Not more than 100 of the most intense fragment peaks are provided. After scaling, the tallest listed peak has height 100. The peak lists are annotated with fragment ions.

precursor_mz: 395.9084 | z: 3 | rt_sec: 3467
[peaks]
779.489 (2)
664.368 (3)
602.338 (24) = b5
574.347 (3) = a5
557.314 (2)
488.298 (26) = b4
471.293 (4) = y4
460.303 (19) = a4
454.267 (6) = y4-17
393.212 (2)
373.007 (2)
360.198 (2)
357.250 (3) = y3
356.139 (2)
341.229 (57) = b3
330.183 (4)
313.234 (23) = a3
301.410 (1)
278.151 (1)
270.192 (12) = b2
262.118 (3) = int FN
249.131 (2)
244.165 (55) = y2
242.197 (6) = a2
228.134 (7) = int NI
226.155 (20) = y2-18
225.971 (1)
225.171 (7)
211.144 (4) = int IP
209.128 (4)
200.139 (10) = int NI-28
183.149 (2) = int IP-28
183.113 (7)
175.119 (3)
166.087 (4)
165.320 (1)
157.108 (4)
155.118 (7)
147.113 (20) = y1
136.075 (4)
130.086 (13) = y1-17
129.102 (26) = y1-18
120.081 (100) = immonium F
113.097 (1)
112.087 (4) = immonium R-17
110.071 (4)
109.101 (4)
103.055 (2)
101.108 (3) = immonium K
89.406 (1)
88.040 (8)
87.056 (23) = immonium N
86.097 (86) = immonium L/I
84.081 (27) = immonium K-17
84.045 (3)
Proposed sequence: RLAFNINIPK (toss-up); else RIAFNINIPK (toss-up)

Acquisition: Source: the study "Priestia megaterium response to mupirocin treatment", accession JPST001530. Sample species: Priestia megaterium NBRC 15308 = ATCC 14581. Sample details: strain: NBRC 15308 (ATCC 14581). Proteolytic enzyme: trypsin. Acquisition was done on Q Exactive.